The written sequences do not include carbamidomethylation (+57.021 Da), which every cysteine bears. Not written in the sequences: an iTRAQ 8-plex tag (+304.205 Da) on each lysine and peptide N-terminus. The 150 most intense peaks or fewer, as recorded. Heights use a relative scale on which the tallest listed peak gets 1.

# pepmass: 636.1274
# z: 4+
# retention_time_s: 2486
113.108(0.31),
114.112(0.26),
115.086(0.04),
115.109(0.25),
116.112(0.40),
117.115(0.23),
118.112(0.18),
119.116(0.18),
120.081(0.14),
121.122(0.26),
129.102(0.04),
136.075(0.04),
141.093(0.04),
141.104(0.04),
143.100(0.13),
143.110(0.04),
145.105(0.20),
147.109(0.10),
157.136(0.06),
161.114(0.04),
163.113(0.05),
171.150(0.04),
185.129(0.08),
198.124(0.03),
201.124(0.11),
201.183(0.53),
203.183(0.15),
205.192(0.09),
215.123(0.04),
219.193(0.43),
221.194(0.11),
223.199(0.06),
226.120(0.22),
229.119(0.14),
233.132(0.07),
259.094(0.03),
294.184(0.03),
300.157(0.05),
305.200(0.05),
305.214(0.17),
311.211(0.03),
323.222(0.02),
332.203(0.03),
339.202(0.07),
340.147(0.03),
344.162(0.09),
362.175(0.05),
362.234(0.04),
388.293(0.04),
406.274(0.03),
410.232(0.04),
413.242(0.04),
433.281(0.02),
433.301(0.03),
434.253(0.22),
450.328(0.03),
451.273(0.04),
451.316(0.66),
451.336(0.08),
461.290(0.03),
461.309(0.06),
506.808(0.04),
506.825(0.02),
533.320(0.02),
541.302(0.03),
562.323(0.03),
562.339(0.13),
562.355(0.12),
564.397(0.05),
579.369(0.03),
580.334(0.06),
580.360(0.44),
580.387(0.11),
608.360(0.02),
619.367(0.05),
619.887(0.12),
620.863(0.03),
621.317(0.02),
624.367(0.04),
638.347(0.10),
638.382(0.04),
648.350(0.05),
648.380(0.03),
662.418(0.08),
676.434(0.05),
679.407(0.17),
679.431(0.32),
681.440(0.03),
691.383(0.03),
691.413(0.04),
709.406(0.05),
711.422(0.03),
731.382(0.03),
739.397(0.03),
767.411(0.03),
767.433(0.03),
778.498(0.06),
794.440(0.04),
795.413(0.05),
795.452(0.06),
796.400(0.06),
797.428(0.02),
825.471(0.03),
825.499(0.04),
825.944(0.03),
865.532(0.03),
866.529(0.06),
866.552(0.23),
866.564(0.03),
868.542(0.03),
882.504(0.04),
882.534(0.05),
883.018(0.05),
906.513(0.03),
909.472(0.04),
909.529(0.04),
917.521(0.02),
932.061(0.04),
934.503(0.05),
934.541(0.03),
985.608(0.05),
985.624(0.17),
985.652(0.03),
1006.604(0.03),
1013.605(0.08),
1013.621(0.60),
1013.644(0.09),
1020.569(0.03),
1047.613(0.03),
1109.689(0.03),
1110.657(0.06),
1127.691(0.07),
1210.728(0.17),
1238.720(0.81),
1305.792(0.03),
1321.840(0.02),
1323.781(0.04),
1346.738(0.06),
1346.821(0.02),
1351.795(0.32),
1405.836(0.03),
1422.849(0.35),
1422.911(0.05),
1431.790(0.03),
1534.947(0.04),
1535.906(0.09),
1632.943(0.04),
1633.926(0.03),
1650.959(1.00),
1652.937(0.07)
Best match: EKFPQIALDLVVEK (confidence 99%)
Modified residues: only the fixed ones
Calculated monoisotopic mass: 2540.5346 Da
Precursor neutral mass: 2540.480 Da
Ions assigned:
* 1650.959 = b9
* 1238.720 = b5
* 451.316 = y1
* 1013.621 = b3
* 580.360 = y2
* 116.112 = reporter
* 1422.849 = b7
* 679.431 = y3
* 1351.795 = b6
* 113.108 = reporter
* 114.112 = reporter
* 121.122 = reporter
* 115.109 = reporter
* 117.115 = reporter
* 866.552 = b2
* 434.253 = b1
* 226.120 = int PQ
* 118.112 = reporter
* 119.116 = reporter
* 985.624 = a3
* 1210.728 = a5
* 229.119 = int LD
* 562.355 = y2-H2O
* 201.124 = int LD-CO
* 638.347 = int PQIALD
* 185.129 = int IA
* 339.202 = int PQI
* 778.498 = y4
* 1110.657 = b4
* 300.157 = int ALD
* 882.534 = b10++
* 1632.943 = b9-H2O
* 932.061 = b11++
* 198.124 = int PQ-CO
* 1633.926 = b9-NH3
* 1405.836 = b7-NH3
* 1006.604 = y6

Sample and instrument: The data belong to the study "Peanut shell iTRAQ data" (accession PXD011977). Source species: Arachis hypogaea. Sample conditions: run type: fraction series; material: shell; extract: high-pH reversed-phase peptide fraction; itraq channels: mixed treatment conditions. Cleaved with trypsin. The mass spectrometer used for acquisition was TripleTOF 5600.